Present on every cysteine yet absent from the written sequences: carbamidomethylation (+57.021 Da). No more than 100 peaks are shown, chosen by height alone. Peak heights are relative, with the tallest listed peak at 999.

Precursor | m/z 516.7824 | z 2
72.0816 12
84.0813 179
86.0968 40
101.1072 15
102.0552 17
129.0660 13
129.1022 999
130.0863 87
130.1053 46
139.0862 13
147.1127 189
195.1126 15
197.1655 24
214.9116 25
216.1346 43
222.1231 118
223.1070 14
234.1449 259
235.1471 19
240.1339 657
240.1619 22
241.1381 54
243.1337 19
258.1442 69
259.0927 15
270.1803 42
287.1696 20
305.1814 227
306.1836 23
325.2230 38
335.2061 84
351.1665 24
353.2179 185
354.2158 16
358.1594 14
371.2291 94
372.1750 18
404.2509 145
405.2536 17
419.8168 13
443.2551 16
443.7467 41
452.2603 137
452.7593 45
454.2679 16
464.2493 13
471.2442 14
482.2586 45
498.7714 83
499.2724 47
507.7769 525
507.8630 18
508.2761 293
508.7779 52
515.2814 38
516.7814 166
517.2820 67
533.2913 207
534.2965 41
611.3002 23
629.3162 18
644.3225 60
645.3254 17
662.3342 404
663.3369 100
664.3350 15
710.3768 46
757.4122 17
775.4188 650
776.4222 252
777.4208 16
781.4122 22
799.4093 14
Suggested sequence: EKLEEVASK (99%)
Modifications: none; Formula: C44H77N11O17; Precursor error: +0.3 ppm; Cleavages seen: 8 of 8; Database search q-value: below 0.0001; Order not shown by the fragments: none
Ion assignments:
mz,ion
129.1022,y1-18
240.1339,b2-18
775.4188,y7
507.7769,prec-18(2+)
662.3342,y6
508.2761,prec-18(2+)+i
234.1449,y2
776.4222,y7+i
305.1814,y3
533.2913,y5
147.1127,y1
353.2179,b3-18
84.0813,imm. K-17
516.7814,prec(2+)
404.2509,y4
452.2603,y8(2+)
663.3369,y6+i
371.2291,b3
130.0863,y1-17
258.1442,b2
517.2820,prec(2+)+i
644.3225,y6-18
241.1381,b2-18+i
508.7779,prec-18(2+)+2i
130.1053,y1-18+i
710.3768,b6-18
482.2586,b4-18
452.7593,y8(2+)+i
216.1346,y2-18
534.2965,y5+i
443.7467,y8-17(2+)
86.0968,imm. L/I
611.3002,b5-18
306.1836,y3+i
781.4122,b7-18
287.1696,y3-18
235.1471,y2+i
243.1337,LE internal
629.3162,b5
372.1750,LEE internal
645.3254,y6-18+i
102.0552,a1
757.4122,y7-18
405.2536,y4+i
777.4208,y7+2i
443.2551,y8-18(2+)
664.3350,y6+2i
101.1072,imm. K
259.0927,EE internal
358.1594,EEV internal
471.2442,LEEV internal
72.0816,imm. V

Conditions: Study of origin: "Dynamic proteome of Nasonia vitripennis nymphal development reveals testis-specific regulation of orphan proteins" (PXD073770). Source species: Nasonia vitripennis. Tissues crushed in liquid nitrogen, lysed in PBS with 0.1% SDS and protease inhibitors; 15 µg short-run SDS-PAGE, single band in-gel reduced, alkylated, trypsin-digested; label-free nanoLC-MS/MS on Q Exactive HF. Digested with trypsin. The data come from Q Exactive HF.